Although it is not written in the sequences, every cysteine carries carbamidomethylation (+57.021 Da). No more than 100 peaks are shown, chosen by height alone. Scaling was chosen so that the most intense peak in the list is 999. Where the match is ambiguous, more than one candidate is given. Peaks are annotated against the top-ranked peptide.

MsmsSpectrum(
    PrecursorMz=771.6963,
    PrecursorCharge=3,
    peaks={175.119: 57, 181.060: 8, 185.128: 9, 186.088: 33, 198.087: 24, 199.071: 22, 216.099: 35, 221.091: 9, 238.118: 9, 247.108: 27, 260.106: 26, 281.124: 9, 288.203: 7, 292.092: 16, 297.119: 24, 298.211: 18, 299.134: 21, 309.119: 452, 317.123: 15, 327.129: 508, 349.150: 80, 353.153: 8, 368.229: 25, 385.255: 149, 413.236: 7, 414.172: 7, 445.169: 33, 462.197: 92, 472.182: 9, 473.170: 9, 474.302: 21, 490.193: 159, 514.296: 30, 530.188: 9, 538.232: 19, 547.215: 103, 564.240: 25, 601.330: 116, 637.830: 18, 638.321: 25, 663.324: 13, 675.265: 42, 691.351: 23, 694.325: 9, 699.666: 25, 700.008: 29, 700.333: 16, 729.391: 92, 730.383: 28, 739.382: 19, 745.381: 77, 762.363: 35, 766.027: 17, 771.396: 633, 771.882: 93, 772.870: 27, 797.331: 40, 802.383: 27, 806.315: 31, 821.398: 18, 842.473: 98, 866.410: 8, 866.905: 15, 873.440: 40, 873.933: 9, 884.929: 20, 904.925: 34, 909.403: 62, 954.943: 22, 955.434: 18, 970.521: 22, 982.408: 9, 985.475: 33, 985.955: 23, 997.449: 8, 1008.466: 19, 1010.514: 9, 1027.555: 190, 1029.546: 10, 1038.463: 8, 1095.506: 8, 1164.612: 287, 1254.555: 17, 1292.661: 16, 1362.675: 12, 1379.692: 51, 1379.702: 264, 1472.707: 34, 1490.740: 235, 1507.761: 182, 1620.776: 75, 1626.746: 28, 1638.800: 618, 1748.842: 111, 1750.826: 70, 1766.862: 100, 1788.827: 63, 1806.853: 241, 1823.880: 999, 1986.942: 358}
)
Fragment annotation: y1 175.119; b2-H2O 181.060; int(GQ) 186.088; int(SQ-H2O) 198.087; b2 199.071; int(SQ) 216.099; int(YG) 221.091; int(QM) 260.106; y2 288.203; a3 299.134; b3-H2O 309.119; b3 327.129; int(QYG) 349.150; y3-NH3 368.229; y3 385.255; a4 462.197; b4-H2O 472.182; b4-NH3 473.170; b4 490.193; y4 514.296; b5-NH3 530.188; b5 547.215; y5 601.330; y11-H2O^2+ 637.830; y11-NH3^2+ 638.321; y6 729.391; y13-H2O^2+ 745.381; b7 806.315; y7 842.473; y9 1027.555; y10 1164.612; y11 1292.661; y12-NH3 1362.675; y12 1379.702; y13-NH3 1490.740; y13 1507.761; y14-H2O 1620.776; y14 1638.800; y15-H2O 1748.842; y15 1766.862; y16-NH3 1806.853; y16 1823.880; y17 1986.942
Likeliest peptide: (-17.03)-QSQYGQMQSQHGQLQSEPIR
Match probability: 99%
Monoisotopic mass: 2312.0604 Da
Intensity explained: 75%
Bonds covered: 17 of 19
Residues whose order the peaks leave open: Q1-S2, G12-Q13

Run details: Source species: Arabidopsis thaliana. Recorded for this sample: strain: Col-0; material: root; treatment: biotin 150 µM, 1 h; extract: streptavidin pull-down of biotinylated proteins. The sample was digested using trypsin. Measured on Q Exactive HF. Processing: isotope clusters collapsed and converted to charge 1; other peaks left as measured.